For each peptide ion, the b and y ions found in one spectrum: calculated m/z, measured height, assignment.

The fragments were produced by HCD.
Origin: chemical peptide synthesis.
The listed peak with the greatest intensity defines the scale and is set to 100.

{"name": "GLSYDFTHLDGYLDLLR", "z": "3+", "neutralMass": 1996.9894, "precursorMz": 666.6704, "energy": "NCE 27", "ms2": [[171.113, 20, "b2"], [258.145, 9, "b3"], [401.287, 8, "y3"], [516.314, 7, "y4"], [607.830, 7, "y10++"], [629.398, 5, "y5"], [658.354, 8, "y11++"], [731.888, 10, "y12++"], [789.402, 35, "y13++"], [849.483, 11, "y7"], [870.933, 26, "y14++"], [914.449, 100, "y15++"], [964.510, 16, "y8"], [1077.594, 10, "y9"], [1214.653, 6, "y10"]]}

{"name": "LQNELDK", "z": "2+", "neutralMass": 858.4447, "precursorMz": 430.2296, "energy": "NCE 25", "ms2": [[147.113, 14, "y1"], [242.150, 31, "b2"], [262.140, 10, "y2"], [373.688, 7, "y6++"], [375.224, 8, "y3"], [485.235, 1, "b4"], [504.266, 5, "y4"], [618.309, 100, "y5"], [746.368, 36, "y6"]]}

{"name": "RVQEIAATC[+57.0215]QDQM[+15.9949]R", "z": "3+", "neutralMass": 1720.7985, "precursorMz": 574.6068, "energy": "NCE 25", "ms2": [[175.119, 9, "y1"], [256.177, 1, "b2"], [257.143, 3, "b4++"], [283.124, 1, "y4++"], [313.685, 22, "b5++"], [322.154, 12, "y2"], [347.153, 7, "y5++"], [349.203, 44, "b6++"], [384.235, 7, "b3"], [384.722, 26, "b7++"], [427.168, 44, "y6++"], [435.246, 31, "b8++"], [450.213, 22, "y3"], [477.692, 52, "y7++"], [513.211, 15, "y8++"], [513.278, 42, "b4"], [515.261, 3, "b9++"], [548.729, 7, "y9++"], [565.240, 66, "y4"], [579.290, 2, "b10++"], [626.362, 59, "b5"], [636.804, 2, "b11++"], [693.298, 78, "y5"], [697.399, 92, "b6"], [768.436, 100, "b7"], [774.351, 3, "b13++"], [853.329, 62, "y6"], [869.484, 37, "b8"], [954.377, 38, "y7"], [1025.414, 17, "y8"], [1029.515, 10, "b9"], [1096.451, 9, "y9"]]}

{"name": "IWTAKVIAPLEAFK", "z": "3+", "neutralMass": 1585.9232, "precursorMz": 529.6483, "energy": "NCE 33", "ms2": [[147.113, 10, "y1"], [294.181, 15, "y2"], [300.171, 32, "b2"], [352.703, 50, "y6++"], [365.218, 20, "y3"], [388.221, 4, "y7++"], [401.218, 5, "b3"], [472.255, 2, "b4"], [494.261, 20, "y4"], [593.863, 6, "y11++"], [600.350, 4, "b5"], [607.345, 17, "y5"], [644.387, 22, "y12++"], [699.419, 22, "b6"], [704.398, 100, "y6"], [737.427, 28, "y13++"], [775.435, 54, "y7"], [812.503, 5, "b7"], [883.540, 5, "b8"], [888.519, 56, "y8"], [987.587, 36, "y9"], [1115.682, 6, "y10"], [1186.719, 3, "y11"]]}